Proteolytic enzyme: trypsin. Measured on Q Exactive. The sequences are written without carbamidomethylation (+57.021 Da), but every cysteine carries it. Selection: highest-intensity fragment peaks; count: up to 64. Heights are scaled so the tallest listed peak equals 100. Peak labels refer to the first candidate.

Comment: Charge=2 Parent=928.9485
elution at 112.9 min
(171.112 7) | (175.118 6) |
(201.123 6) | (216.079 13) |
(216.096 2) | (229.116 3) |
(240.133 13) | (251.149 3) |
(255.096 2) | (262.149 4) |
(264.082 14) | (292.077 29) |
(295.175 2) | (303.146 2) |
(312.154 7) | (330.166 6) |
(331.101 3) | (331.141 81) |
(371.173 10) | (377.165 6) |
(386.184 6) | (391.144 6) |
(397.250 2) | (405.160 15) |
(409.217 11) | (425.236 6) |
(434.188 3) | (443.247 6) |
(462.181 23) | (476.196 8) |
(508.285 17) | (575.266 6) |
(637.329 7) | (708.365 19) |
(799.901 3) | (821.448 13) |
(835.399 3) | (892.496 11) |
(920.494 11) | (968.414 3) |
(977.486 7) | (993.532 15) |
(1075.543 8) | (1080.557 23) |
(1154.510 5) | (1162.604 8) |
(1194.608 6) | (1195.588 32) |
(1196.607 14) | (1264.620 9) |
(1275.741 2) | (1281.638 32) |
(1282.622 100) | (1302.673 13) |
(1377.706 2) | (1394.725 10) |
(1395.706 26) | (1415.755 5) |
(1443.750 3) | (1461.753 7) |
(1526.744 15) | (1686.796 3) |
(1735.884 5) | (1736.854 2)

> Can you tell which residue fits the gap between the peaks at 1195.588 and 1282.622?
Peak-to-peak difference 87.034; matches serine (S), residue mass 87.032.

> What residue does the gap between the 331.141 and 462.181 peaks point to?
A difference of 131.040 is observed; it matches methionine (M), residue mass 131.040.

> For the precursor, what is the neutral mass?
1855.882 Da, the result of (m/z minus 1.00728) times 2.

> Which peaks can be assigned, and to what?
1282.622 y12+ | 331.141 b3+ | 1195.588 y11+ | 292.077 internal CM | 1395.706 y13+ | 462.181 b4+ | 1080.557 y10+ | 708.365 y6+ | 508.285 y4+ | 1526.744 y14+ | 993.532 y9+ | 405.160 internal CMI | 264.082 internal CM-CO | 821.448 y7+ | 409.217 y3+ | 1264.620 y12-H2O+ | 637.329 y5+ | 171.112 b2+ | 575.266 b5+ | 391.144 internal VCM | 201.123 internal IS | 175.118 y1+ | 262.149 y2+ | 434.188 a4+ | 229.116 internal EV | 303.146 a3+

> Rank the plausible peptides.
AVCMISN[Deamidated]STAIAEVFSR (secure)

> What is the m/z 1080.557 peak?
The ion at m/z 1080.557 is y10+, corresponding to the last 10 residues (STAIAEVFSR), charge 1+.

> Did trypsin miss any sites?
No, none.